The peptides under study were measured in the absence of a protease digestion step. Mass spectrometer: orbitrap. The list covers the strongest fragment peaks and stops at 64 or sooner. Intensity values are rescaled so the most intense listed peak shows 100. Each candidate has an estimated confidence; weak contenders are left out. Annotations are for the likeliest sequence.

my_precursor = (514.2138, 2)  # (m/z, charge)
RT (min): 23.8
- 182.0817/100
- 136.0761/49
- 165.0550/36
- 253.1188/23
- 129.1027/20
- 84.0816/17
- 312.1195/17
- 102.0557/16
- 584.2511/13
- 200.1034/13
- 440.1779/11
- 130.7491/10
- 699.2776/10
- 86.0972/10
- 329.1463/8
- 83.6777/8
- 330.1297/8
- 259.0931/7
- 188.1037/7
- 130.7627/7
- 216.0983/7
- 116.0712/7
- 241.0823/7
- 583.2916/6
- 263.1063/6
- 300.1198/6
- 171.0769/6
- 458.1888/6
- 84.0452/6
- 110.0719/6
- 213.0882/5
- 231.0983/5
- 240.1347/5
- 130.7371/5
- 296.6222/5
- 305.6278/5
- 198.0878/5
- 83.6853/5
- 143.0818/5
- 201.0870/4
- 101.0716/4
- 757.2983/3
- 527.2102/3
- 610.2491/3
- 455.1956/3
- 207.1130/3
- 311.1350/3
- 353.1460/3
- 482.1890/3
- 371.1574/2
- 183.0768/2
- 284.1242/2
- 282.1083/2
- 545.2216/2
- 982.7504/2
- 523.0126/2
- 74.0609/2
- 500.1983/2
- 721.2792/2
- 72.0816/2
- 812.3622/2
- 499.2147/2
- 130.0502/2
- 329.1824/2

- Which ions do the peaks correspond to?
  182.0817 y1 +Y, 253.1188 y2 +A, 259.0931 b2 +EE, 330.1297 b3 +A, 458.1888 b4 +Q, 545.2216 b5 +S, 241.0823 b2-H2O, 312.1195 b3-H2O, 440.1779 b4-H2O, 527.2102 b5-H2O, 757.2983 b7-H2O, 102.0557 a1, 231.0983 a2, 183.0768 int(EA-H2O), 188.1037 int(QS-CO), 198.0878 int(QS-H2O), 200.1034 int(AQ), 201.0870 int(EA), 216.0983 int(QS), 311.1350 int(EAQ-H2O), 329.1463 int(EAQ), 74.0609 T immonium, 84.0452 E-H2O immonium, 101.0716 Q immonium, 136.0761 Y immonium

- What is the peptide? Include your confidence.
  EEAQSTEAY (near certain)

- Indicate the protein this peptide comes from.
  Desmoplakin (DSP, P15924), residues 383 to 391.

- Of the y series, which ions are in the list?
  y1 and y2.